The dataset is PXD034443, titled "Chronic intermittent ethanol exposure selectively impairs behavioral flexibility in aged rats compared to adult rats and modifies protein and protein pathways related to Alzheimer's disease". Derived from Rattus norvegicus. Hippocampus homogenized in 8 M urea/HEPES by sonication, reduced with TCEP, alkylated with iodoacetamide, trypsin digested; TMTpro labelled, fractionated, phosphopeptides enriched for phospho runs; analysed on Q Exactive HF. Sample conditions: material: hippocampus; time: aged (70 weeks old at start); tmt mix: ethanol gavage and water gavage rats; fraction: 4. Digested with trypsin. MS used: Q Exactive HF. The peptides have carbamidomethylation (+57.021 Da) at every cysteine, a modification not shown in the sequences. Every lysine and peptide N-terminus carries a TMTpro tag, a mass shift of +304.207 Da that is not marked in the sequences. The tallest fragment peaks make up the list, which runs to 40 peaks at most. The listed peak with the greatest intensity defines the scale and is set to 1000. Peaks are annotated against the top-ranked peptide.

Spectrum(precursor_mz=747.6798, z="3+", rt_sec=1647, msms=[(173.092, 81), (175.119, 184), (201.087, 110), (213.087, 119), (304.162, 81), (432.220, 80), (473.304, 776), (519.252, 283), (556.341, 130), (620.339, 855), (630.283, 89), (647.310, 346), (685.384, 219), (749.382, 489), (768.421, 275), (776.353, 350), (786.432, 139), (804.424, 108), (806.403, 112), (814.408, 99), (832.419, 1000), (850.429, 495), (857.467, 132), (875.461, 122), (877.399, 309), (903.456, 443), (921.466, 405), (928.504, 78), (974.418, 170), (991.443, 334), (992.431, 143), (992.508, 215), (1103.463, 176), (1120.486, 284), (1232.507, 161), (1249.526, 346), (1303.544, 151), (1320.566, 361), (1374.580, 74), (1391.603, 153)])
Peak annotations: 832.42 -> b5-H2O, 620.34 -> b3, 473.30 -> b2, 850.43 -> b5, 749.38 -> b4, 903.46 -> b6-H2O, 921.47 -> b6, 1320.57 -> y11, 776.35 -> y6, 1249.53 -> y10, 647.31 -> y5, 991.44 -> y8, 877.40 -> y7, 1120.49 -> y9, 519.25 -> y4, 685.38 -> b4-CH4SO, 992.51 -> b7, 175.12 -> y1, 1103.46 -> y9-NH3, 974.42 -> y8-NH3, 1232.51 -> y10-NH3, 1391.60 -> y12, 1303.54 -> y11-NH3, 786.43 -> b5-CH4SO, 857.47 -> b6-CH4SO, 556.34 -> b3-CH4SO, 201.09 -> internal-AE, 630.28 -> y5-NH3, 304.16 -> y2, 173.09 -> internal-TA, 432.22 -> y3, 928.50 -> b7-CH4SO, 1374.58 -> y12-NH3
Top candidate: PAM[Oxidation]ETAAEENTEQSQER, 0.98
Formula: C83[13C]7H146N24[15N]2O38S
Theoretical neutral mass: 2240.0188 Da
Precursor mass error: -0.5 ppm
Bond coverage: 15 of 16
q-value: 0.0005
Measured neutral mass: 2240.018 Da